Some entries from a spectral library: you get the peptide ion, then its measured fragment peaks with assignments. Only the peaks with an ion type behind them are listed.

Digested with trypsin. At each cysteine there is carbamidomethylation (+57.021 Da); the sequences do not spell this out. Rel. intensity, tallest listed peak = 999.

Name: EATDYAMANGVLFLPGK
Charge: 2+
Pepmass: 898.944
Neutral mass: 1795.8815
        m/z  intensidad  asignación
    301.182         999          y3
    350.132          59 DYA internal
    414.266         771          y4
    417.153         380          b4
    552.225         129          a5
    561.334         175          y5
    562.206         370      b5-H2O
    580.219         376          b5
    623.260         105          a6
    633.244         258      b6-H2O
    651.257         481          b6
    674.418         385          y6
    690.872          59      y13^2+
    754.299         136          a7
    764.285          55      b7-H2O
    782.300         245          b7
    798.905          90      y15^2+
    853.326         159          b8
    890.443         253    p-NH3^2+
    944.549         209          y9
    967.377          78          b9
   1015.590         462         y10
   1236.564          60         b12
   1796.884         985           p
Certainty: high, 99%

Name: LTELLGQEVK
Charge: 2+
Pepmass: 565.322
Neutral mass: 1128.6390
        m/z  intensidad  asignación
    243.130          29 EL internal
    299.166          46 LGQ internal
    315.129          74 GQE internal
    326.167         257      b3-H2O
    344.174         164          b3
    375.219          85          y3
    393.735          37       y7^2+
    428.208          89 LGQE internal
    449.253          41   y8-H2O^2+
    457.261         231          b4
    503.273          71          y4
    543.269          96      y5-NH3
    560.298         999          y5
    673.381         842          y6
    786.463         427          y7
    884.465          24          b8
    915.508         693          y8
   1016.558         401          y9
   1129.633         107           p
Certainty: high, 99%

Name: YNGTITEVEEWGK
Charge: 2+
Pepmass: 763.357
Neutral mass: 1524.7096
        m/z  intensidad  asignación
    278.107          92          b2
    390.206          86          y3
    418.167         139      b4-H2O
    419.150          96      b4-NH3
    436.179          34          b4
    519.253          74          y4
    521.265          59          a5
    531.250         129      b5-H2O
    549.261          98          b5
    648.288         258          y5
    673.319          27  y12-NH3^2+
    747.363         175          y6
    761.341          43      b7-H2O
    876.405         263          y7
    977.455         481          y8
   1090.541         166          y9
   1248.611         186         y11
   1525.708         999           p
Certainty: high, 99%

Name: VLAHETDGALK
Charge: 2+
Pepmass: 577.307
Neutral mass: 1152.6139
        m/z  intensidad  asignación
    213.155          16          b2
    345.137          10 TDGA internal
    388.250          50          y4
    393.255          12          a4
    421.248          38          b4
    426.704          12   y8-H2O^2+
    435.713          90       y8^2+
    483.180          16 HETD internal
    522.294          11          a5
    550.288          18          b5
    604.322          63          y6
    733.364         122          y7
    766.366          40          b7
    823.397          24          b8
    870.425          70          y8
    894.423         101          b9
    923.445          21      y9-H2O
    941.457         270          y9
   1007.514          29         b10
   1054.540         120         y10
   1153.607         999           p
Certainty: high, 99%